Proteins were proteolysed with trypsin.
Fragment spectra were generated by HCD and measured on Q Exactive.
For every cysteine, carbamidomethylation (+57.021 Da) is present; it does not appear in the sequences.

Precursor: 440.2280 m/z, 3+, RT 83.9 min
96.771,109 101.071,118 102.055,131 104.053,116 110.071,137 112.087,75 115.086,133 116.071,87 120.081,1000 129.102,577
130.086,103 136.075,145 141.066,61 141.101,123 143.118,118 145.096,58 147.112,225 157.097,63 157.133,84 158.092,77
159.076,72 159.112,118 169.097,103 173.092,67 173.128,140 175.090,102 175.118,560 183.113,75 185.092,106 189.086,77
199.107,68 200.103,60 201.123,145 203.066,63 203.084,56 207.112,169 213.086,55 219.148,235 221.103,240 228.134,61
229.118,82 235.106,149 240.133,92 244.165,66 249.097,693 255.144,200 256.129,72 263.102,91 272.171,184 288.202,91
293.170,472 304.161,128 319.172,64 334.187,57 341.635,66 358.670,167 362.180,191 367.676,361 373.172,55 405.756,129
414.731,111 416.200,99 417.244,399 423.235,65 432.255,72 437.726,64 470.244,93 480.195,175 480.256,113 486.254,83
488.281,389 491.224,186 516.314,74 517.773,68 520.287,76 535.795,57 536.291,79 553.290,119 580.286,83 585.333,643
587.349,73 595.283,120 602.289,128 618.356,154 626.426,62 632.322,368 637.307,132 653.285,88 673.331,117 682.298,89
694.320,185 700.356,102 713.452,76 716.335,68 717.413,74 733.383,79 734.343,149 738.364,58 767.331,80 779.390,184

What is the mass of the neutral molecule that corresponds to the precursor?
1317.662 Da. Working: subtract the proton mass 1.00728 from the m/z, then multiply by 3.

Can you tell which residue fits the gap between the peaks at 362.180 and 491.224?
A difference of 129.044 is observed; it matches glutamate (E), residue mass 129.043.

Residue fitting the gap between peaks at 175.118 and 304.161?
Gap of 129.043 observed, consistent with residue mass 129.043 for glutamate (E).

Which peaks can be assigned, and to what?
- y1+ +R, 175.118
- y2+ +E, 304.161
- y3+ +L, 417.244
- y4+ +A, 488.281
- y5+ +P, 585.333
- y5++, 293.170
- y6+ +D, 700.356
- y7++ +K, 414.731
- y9++ +IE, 535.795
- b2+ +[Gln->pyro-Glu]-QH, 249.097
- b3+ +I, 362.180
- b4+ +E, 491.224
- b6+ +KD, 734.343
- b6++, 367.676
- b7++ +P, 416.200
- y1-NH3+, 158.092
- y8-H2O++, 470.244
- b5-NH3+, 602.289
- b6-H2O+, 716.335
- b6-H2O++, 358.670
- a2+, 221.103
- a3+, 334.187
- internal-EKD, 373.172
- internal-IEKD, 486.254
- imm. Q, 101.071
- imm. E, 102.055
- imm. H, 110.071
- imm. R-NH3, 112.087

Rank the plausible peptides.
[Gln->pyro-Glu]-QHIEKDPALER [99%]